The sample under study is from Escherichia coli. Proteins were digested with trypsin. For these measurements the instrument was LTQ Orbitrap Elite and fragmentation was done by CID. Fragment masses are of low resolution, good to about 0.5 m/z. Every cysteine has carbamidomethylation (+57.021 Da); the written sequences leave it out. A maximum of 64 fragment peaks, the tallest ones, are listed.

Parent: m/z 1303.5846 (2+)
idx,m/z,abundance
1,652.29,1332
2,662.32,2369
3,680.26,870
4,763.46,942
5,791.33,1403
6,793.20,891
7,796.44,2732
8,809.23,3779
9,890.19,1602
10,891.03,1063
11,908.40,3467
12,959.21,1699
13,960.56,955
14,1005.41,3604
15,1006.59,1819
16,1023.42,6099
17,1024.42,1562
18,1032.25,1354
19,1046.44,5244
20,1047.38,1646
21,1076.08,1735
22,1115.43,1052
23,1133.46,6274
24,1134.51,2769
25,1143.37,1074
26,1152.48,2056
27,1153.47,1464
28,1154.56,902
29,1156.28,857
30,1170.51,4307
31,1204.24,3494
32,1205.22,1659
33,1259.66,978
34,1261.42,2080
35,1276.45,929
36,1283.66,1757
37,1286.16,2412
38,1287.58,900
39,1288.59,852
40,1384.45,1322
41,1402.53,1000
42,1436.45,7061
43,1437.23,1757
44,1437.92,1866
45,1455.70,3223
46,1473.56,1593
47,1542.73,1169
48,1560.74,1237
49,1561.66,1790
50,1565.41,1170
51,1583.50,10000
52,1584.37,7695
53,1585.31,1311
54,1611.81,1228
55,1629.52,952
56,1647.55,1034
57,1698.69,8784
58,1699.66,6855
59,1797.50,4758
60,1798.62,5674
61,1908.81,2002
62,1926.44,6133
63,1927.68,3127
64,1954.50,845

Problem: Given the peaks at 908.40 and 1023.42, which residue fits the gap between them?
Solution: Gap of 115.02 observed, consistent with residue mass 115.03 for aspartate (D).

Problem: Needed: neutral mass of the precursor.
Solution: That works out to 2605.155 Da: (m/z − 1.00728) × 2.

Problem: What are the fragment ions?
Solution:
- y6, 652.29
- y8 +GS, 796.44
- y9 +Y, 959.21
- y10 +S, 1046.44
- y11 +S, 1133.46
- y12 +A, 1204.24
- y14 +MT, 1436.45
- y15 +F, 1583.50
- y16 +D, 1698.69
- y17 +V, 1797.50
- y18 +E, 1926.44
- y20++ +SH, 1076.08
- b6, 680.26
- b7 +E, 809.23
- b8 +V, 908.40
- b9 +D, 1023.42
- b10 +F, 1170.51
- b12 +MT, 1402.53
- b13 +A, 1473.56
- b14 +S, 1560.74
- b15 +S, 1647.55
- y13-H2O, 1287.58
- y18-H2O, 1908.81
- b6-H2O, 662.32
- b7-H2O, 791.33
- b9-H2O, 1005.41
- b10-H2O, 1152.48
- b11-H2O, 1283.66
- b12-H2O, 1384.45
- b13-H2O, 1455.70
- b14-H2O, 1542.73
- y11-H2O or b21++, 1115.43
- b9-H2O isotope, 1006.59
- b9 isotope, 1024.42
- y10 isotope, 1047.38
- y11 isotope, 1134.51
- y12 isotope, 1205.22
- y13-H2O isotope, 1288.59
- y15 isotope, 1584.37
- y16 isotope, 1699.66
- y17 isotope, 1798.62

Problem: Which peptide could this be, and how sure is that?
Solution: EVQVSHEVDFMTASSYGSGMSTTR (firm, 99%)

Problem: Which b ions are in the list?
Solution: b6, b7, b8, b9, b10, b12, b13, b14 and b15.

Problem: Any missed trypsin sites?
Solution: No missed cleavages.

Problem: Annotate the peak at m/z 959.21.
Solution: Ion y9 is the peak at m/z 959.21: the last 9 residues (YGSGMSTTR), charge 1+.

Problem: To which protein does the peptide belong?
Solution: Hypoxanthine phosphoribosyltransferase (hpt, P0A9M2), residues 55 to 78.